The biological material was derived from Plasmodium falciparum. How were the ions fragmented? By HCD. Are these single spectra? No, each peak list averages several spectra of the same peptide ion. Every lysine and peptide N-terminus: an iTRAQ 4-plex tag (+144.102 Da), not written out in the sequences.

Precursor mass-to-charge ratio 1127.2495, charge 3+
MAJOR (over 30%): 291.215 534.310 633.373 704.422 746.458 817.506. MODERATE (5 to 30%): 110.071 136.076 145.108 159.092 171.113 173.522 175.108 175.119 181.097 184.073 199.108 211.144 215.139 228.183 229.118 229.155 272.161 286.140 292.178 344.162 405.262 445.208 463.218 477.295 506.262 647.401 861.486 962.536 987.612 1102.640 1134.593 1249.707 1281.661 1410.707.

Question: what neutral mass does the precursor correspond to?
3378.727 Da, i.e. (m/z − 1.00728) × 3.

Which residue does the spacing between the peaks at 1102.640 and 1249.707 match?
Peak-to-peak difference 147.067; matches phenylalanine (F), residue mass 147.068.

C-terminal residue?
Lysine (K)

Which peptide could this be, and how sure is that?
1. FIEVIDTNGFEPTYTASTFDGILGLGWK	very strong

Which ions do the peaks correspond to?
534.310 → b3
633.373 → b4
704.422 → y5
291.215 → y1
817.506 → y6
746.458 → b5
136.076 → Y immonium
861.486 → b6
477.295 → y2
987.612 → y8
647.401 → y4
181.097 → int. PT-H2O
1102.640 → y9
199.108 → int. PT
405.262 → b2
292.178 → b1
145.108 → tag ion
171.113 → int. GI
962.536 → b7
1249.707 → y10
463.218 → int. PTYT
229.118 → int. EV
159.092 → W immonium
286.140 → int. DGI

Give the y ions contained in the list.
y1, y2, y4, y5, y6, y8, y9 and y10.

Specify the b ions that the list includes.
b1, b2, b3, b4, b5, b6 and b7.